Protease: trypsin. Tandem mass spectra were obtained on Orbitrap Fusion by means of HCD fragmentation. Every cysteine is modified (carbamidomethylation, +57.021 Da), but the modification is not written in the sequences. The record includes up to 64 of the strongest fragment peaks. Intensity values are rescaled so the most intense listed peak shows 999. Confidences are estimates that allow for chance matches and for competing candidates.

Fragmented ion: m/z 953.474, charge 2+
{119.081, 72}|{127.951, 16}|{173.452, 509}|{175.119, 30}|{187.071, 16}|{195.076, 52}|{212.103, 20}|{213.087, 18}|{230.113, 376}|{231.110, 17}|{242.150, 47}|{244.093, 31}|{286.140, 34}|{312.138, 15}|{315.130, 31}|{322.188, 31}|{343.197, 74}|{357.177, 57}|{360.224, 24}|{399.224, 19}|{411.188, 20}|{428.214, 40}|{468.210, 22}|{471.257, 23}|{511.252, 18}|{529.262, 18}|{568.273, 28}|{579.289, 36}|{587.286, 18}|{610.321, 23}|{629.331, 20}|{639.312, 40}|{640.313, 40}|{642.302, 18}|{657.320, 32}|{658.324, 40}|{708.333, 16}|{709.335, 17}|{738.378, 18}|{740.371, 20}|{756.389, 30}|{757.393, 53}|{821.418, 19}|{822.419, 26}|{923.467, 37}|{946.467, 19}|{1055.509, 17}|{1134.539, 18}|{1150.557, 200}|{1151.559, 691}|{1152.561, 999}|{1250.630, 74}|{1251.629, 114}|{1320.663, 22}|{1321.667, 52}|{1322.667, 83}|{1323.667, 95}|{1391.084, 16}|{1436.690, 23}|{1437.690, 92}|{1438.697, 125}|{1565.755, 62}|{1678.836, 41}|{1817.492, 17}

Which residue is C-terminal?
Arginine, R.

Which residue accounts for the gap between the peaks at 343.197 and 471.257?
Taking the difference yields 128.060, in agreement with glutamine (Q), residue mass 128.059.

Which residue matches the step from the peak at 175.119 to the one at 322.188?
gap=147.069; residue=phenylalanine (F); residue mass=147.068

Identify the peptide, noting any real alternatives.
- TQLQDAVPMTLEQEFR (prob. 99%)

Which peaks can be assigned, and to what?
230.113 b2+; 1150.557 y9+; 1438.697 b13-NH3+; 343.197 b3+; 357.177 int LQD; 639.312 b6-H2O+; 428.214 int LQDA; 579.289 y4+; 286.140 int DAV; 657.320 b6+; 315.130 int QDA; 322.188 y2+; 756.389 b7+; 175.119 y1+; 568.273 b5-H2O+; 471.257 b4+; 1320.663 y11+; 212.103 b2-H2O+; 821.418 y6+; 738.378 b7-H2O+; 213.087 b2-NH3+; 708.333 y5+

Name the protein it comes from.
Aspartate ammonia-lyase (aspA1, A0AA86API1, Sulfurospirillum multivorans), residues 187 to 202; the same sequence is also encoded elsewhere (other genes: 1).

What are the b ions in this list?
b2, b3, b4, b6 and b7.

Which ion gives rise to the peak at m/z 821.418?
m/z 821.418 represents y6+, namely the last 6 residues (LEQEFR), charge 1+.

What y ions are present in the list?
y1, y2, y4, y5, y6, y9 and y11.